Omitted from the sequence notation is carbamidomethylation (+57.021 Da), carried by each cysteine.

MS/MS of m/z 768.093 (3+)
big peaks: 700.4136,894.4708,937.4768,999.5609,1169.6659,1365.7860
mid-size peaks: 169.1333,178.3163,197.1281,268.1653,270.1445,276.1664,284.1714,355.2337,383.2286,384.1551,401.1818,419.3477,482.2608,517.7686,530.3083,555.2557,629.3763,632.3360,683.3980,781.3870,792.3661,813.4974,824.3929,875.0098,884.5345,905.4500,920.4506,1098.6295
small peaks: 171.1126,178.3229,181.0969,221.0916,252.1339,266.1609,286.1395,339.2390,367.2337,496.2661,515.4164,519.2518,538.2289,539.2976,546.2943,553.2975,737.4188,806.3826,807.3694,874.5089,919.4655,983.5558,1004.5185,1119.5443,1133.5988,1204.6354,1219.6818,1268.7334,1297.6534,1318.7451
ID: [Carbamyl]-YGYKPTAIPVAVDALAVFVHK (0.85)
Mods: carbamylation on the N-terminus | Theoretical neutral mass: 2301.2521 Da | Measured neutral mass: 2301.257 Da | Order not shown by the fragments: Y1-K4, P5-A7, F18-V19, H20-K21
Fragment annotation: y13 1365.7860, y9 999.5609, b8 937.4768, y6 700.4136, y11 1169.6659, int PVA 268.1653, y10 1098.6295, int PTA 270.1445, b7 824.3929, int ALAV 355.2337, y13 2+ 683.3980, y8 884.5345, int PVAVD 482.2608, y2 284.1714, y7 813.4974, int PV 197.1281, int PV-CO 169.1333, y4 530.3083, y5 629.3763, int PTAI 383.2286, b4 555.2557, b8-NH3 920.4506, y17 2+ iso1 875.0098, b9 2+ 517.7686, y12 1268.7334, int AVD 286.1395, int PTA-H2O 252.1339, y17 2+ 874.5089, y2-H2O 266.1609, int PVAV 367.2337, b11 1204.6354, int VA 171.1126, b7-NH3 807.3694, int PVAVDA 553.2975, b10 1133.5988, b8-H2O 919.4655, int GY 221.0916, b7-H2O 806.3826, b4-NH3 538.2289

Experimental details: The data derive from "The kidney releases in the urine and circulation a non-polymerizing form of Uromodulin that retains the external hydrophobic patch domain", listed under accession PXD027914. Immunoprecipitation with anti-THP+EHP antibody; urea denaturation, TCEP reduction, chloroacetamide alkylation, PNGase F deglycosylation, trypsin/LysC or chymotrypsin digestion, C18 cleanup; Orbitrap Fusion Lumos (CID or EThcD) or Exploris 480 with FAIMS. Sample details: organism: Homo sapiens; method: Orbitrap Fusion Lumos, trypsin digest, EThcD. Cleaved with trypsin. The fragmentation method was HCD.